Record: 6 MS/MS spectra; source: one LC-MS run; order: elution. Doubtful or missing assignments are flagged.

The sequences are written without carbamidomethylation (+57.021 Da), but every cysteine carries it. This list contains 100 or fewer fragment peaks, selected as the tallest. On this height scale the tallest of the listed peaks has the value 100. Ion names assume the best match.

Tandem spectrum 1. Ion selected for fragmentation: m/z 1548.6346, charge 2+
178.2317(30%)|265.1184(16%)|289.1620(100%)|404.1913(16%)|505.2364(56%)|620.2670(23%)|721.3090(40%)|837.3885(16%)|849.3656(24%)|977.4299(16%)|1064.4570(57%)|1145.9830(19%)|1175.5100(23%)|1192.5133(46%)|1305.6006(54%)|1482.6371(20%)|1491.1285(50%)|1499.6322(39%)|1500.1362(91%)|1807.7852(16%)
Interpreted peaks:
| m/z | ion |
|---|---|
| 289.16 | y3 +GGR |
| 404.19 | y4 +D |
| 505.24 | y5 +T |
| 620.27 | y6 +D |
| 721.31 | y7 +T |
| 849.37 | y8 +Q |
| 977.43 | y9 +Q |
| 1064.46 | y10 +S |
| 1192.51 | y11 +Q |
| 1305.60 | y12 +L |
| 837.39 | y15-H2O++ |
| 265.12 | a2 |
| 1499.63 | precursor-H3PO4++ |
| 1500.14 | precursor-H3PO4++ isotope |
Proposed sequence: EYVS(ph)NDATQSDDEEKLQSQQTDTDGGR, probability 40%; or EYVSNDATQS(ph)DDEEKLQSQQTDTDGGR, probability 30%; or EYVSNDAT(ph)QSDDEEKLQSQQTDTDGGR, probability 15%
Positional isomers that this scan does not fully resolve.
Source protein: WD repeat-containing protein 44 (Wdr44, Q6NVE8); Species: Mus musculus

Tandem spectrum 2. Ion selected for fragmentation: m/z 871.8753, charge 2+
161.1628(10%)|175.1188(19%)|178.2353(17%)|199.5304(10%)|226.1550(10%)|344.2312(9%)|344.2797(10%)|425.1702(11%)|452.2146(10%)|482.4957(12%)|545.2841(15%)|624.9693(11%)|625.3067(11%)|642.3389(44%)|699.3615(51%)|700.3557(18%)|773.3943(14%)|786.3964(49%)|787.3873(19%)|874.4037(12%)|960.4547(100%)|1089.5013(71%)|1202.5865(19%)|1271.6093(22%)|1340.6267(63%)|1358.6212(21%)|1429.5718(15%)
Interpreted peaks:
| m/z | ion |
|---|---|
| 175.12 | y1 +R |
| 545.28 | y4 +PCI |
| 642.34 | y5 +P |
| 699.36 | y6 +G |
| 786.40 | y7 +S |
| 960.45 | y9 +SS |
| 1089.50 | y10 +E |
| 1202.59 | y11 +L |
| 625.31 | y5-NH3 |
| 1271.61 | y12-H3PO4 |
| 1358.62 | y13-H3PO4 |
Proposed sequence: ASQSS(ph)LESSSGPPCIR, probability 75%; or ASQS(ph)SLESSSGPPCIR, probability 20%
Positional isomers that this scan does not fully resolve.
Source protein: Regulating synaptic membrane exocytosis protein 1 (Rims1, Q99NE5); Species: Mus musculus

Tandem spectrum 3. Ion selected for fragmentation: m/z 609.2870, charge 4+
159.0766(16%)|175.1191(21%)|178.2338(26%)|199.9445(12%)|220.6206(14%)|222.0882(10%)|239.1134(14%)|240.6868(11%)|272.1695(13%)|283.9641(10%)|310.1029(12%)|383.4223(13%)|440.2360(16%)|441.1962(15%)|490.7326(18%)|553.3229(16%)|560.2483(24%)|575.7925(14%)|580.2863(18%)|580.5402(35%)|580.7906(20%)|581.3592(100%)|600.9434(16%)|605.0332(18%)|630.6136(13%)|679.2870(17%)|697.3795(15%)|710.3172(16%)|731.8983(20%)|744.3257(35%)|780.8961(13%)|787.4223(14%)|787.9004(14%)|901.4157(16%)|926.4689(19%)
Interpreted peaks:
| m/z | ion |
|---|---|
| 175.12 | y1 +R |
| 440.24 | y3 +HQ |
| 220.62 | y3++ |
| 553.32 | y4 +L |
| 926.47 | y8 |
| 697.38 | y12++ |
| 731.90 | y13-H3PO4++ |
| 901.42 | y15-NH3++ |
| 441.20 | b4-NH3 |
| 605.03 | precursor-NH3++++ |
Proposed sequence: QSELSAEES(ph)PEKLGTSQLHQR, probability 80%; or QSELS(ph)AEESPEKLGTSQLHQR, probability 5%
Positional isomers that this scan does not fully resolve.
Source protein: Coiled-coil domain-containing protein 93 (Ccdc93, Q7TQK5); Species: Mus musculus

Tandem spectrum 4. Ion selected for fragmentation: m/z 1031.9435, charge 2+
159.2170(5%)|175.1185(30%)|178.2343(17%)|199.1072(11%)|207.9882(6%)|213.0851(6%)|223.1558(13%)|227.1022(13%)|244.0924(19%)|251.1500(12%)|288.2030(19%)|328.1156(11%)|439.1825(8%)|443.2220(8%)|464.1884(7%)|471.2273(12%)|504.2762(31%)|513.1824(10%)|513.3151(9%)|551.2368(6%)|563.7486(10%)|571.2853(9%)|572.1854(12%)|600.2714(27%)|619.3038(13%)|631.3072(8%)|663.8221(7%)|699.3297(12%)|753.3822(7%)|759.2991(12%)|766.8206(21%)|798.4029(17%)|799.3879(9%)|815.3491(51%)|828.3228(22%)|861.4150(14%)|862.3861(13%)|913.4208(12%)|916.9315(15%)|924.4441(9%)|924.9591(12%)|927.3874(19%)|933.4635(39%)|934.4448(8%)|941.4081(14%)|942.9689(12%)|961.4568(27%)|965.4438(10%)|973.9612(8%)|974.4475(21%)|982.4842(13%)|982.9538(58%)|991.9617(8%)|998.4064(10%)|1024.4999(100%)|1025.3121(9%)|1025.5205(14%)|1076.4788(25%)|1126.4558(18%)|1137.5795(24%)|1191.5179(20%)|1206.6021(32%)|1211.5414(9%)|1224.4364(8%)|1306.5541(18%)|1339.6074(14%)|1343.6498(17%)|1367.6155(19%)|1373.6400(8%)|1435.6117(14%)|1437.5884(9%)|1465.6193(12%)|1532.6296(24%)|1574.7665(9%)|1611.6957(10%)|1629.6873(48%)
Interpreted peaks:
| m/z | ion |
|---|---|
| 175.12 | y1 +R |
| 443.22 | y3 +HM |
| 571.29 | y4 +Q |
| 699.33 | y5 +Q |
| 798.40 | y6 +V |
| 1024.50 | y8 +PE |
| 1137.58 | y9 +L |
| 974.45 | y16++ |
| 244.09 | b2 +DQ |
| 759.30 | b7 |
| 1206.60 | y10-H3PO4 |
| 1343.65 | y11-H3PO4 |
| 1574.77 | y14-H3PO4 |
| 861.42 | y15-H3PO4++ |
| 965.44 | y16-H2O++ |
| 828.32 | b8-H3PO4 |
| 941.41 | b9-H3PO4 |
| 982.95 | precursor-H3PO4++ |
Proposed sequence: DQFGSSHS(ph)LPEVQQHMR, probability 98%
Share of listed intensity explained: 34%; Source protein: Protein piccolo (Pclo, Q9QYX7); Species: Mus musculus; Stretches of unproven order: F3-H7, P10-E11, H15-M16

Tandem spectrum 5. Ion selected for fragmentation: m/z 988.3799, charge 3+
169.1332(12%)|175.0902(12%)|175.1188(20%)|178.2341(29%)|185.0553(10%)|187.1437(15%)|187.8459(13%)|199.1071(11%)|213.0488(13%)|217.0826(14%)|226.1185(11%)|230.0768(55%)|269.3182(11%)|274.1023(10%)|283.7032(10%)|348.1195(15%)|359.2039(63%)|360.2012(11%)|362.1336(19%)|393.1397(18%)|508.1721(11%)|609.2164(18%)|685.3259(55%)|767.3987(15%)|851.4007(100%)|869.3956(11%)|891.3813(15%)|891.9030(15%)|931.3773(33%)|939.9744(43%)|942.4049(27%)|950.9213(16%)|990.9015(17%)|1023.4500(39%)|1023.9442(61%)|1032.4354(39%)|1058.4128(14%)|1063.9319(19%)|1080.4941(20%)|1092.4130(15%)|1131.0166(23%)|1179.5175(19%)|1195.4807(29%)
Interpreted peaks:
| m/z | ion |
|---|---|
| 175.12 | y1 +R |
| 359.20 | y3 +SP |
| 685.33 | y6 +PND |
| 230.08 | b2 +DN |
| 393.14 | b3 +Y |
| 508.17 | b4 +D |
| 609.22 | b5 +T |
| 851.40 | y8-H3PO4 |
| 990.90 | y17-H3PO4++ |
| 213.05 | b2-NH3 |
| 217.08 | int. DT |
Proposed sequence: DNYDTIYTGCDMDRLT(ph)PS(ph)PNDSPR, probability 65%; or DNYDTIYT(ph)GCDMDRLTPS(ph)PNDSPR, probability 10%; or DNYDTIY(ph)TGCDMDRLTPS(ph)PNDSPR, probability 5%; or DNYDT(ph)IYTGCDMDRLTPS(ph)PNDSPR, probability 5%
Positional isomers that this scan does not fully resolve.
Source protein: T-box brain protein 1 (Tbr1, Q64336); Species: Mus musculus

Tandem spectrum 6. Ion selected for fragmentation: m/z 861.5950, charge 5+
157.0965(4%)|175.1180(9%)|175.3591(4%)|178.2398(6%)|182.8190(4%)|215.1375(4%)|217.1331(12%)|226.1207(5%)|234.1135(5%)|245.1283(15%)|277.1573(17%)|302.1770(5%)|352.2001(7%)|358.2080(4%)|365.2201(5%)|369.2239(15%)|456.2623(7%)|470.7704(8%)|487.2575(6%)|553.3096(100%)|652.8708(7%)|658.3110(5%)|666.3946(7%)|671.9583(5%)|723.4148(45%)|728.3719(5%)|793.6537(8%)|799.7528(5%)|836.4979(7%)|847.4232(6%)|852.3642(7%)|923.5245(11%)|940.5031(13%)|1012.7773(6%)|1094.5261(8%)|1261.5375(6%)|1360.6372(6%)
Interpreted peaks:
| m/z | ion |
|---|---|
| 175.12 | y1 +R |
| 369.22 | y3 +PP |
| 456.26 | y4 +S |
| 553.31 | y5 +P |
| 277.16 | y5++ |
| 666.39 | y6 +L |
| 723.41 | y7 +G |
| 836.50 | y8 +L |
| 923.52 | y9 +S |
| 799.75 | y22+++ |
| 352.20 | y3-NH3 |
| 217.13 | int. PF-CO |
| 226.12 | int. PQ |
| 245.13 | int. PF |
| 487.26 | int. PFLE |
Proposed sequence: GSLDS(ph)DNDDEKDPQHSSNATHHADKIPFLESLGLPSPPR, probability 15%; or GSLDSDNDDEKDPQHS(ph)SNATHHADKIPFLESLGLPSPPR, probability 15%; or GSLDSDNDDEKDPQHSS(ph)NATHHADKIPFLESLGLPSPPR, probability 10%; or GS(ph)LDSDNDDEKDPQHSSNATHHADKIPFLESLGLPSPPR, probability 10%
Positional isomers that this scan does not fully resolve.

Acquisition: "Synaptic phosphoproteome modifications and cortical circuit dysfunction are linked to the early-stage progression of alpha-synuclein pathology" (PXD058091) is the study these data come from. Organism(s): Mus musculus. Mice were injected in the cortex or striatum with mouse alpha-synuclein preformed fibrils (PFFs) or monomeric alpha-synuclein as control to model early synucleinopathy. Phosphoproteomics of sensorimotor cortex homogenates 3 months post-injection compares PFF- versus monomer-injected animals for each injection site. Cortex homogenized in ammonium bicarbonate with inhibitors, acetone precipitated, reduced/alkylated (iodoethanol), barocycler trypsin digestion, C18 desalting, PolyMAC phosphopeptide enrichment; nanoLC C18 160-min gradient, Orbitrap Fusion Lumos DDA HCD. Experimental condition: strain: C57; material: sensorimotor cortex homogenate; treatment: alpha-synuclein preformed fibrils; time: 3 months post-injection; extract: phosphopeptide enrichment (PolyMAC). The digestion used trypsin. Precursors were fragmented using HCD; instrument: Orbitrap Fusion Lumos.